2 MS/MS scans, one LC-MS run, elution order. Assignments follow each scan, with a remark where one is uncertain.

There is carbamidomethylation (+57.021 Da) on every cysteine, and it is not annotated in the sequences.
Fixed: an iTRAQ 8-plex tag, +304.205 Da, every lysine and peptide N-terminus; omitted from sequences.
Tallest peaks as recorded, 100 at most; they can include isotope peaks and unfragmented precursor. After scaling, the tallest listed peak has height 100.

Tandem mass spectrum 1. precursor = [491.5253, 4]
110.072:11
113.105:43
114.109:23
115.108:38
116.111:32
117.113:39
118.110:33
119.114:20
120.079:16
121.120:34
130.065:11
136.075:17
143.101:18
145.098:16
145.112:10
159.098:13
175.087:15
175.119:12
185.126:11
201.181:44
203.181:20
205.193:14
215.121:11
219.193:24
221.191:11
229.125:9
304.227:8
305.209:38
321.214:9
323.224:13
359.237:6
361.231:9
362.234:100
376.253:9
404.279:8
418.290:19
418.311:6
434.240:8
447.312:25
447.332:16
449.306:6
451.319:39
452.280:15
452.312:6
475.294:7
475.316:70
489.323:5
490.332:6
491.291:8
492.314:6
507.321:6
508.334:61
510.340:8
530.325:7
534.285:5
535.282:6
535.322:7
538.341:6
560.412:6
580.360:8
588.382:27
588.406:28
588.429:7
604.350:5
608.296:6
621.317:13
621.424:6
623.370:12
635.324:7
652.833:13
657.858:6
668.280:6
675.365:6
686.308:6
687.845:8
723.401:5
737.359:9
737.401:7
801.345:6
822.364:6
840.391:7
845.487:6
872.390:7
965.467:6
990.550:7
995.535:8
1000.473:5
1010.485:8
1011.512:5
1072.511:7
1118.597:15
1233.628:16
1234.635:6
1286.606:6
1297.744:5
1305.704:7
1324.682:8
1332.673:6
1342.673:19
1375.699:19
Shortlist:
#1 AVLDHQNNQTSK (0.55)
Marked peaks:
ion	m/z
y1+	451.319
y2+	538.341
y6+	995.535
y9+	1375.699
b1+	376.253
b2+	475.316
b3+	588.406
b9+	1324.682
a2+	447.332
a3+	560.412
Imm-H	110.072
reporter ion	113.105
reporter ion	114.109
reporter ion	115.108
reporter ion	116.111
reporter ion	117.113
reporter ion	118.110
reporter ion	119.114
reporter ion	121.120

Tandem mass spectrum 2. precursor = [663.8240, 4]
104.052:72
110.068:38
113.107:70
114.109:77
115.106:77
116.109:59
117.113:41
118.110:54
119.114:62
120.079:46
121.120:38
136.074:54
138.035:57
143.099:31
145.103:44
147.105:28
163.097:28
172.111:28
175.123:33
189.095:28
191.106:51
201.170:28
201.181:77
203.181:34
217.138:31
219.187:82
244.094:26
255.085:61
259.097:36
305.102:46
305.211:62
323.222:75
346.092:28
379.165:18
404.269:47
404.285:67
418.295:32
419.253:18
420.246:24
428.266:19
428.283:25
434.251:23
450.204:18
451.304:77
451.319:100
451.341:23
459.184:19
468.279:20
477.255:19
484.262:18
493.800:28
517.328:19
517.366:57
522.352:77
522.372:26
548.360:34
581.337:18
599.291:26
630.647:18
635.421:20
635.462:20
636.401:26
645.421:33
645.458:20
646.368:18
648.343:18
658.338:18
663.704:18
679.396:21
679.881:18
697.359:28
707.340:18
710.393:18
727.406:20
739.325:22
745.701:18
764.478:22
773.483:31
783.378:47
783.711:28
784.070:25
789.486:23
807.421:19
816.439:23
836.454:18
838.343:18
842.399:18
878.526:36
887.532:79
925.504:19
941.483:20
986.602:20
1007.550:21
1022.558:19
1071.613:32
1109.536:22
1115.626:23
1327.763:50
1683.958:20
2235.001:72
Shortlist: unassigned

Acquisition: Biological source: Arachis hypogaea. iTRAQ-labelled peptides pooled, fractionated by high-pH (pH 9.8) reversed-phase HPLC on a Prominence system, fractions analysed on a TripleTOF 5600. The digestion used trypsin. The mass spectrometer was TripleTOF 5600.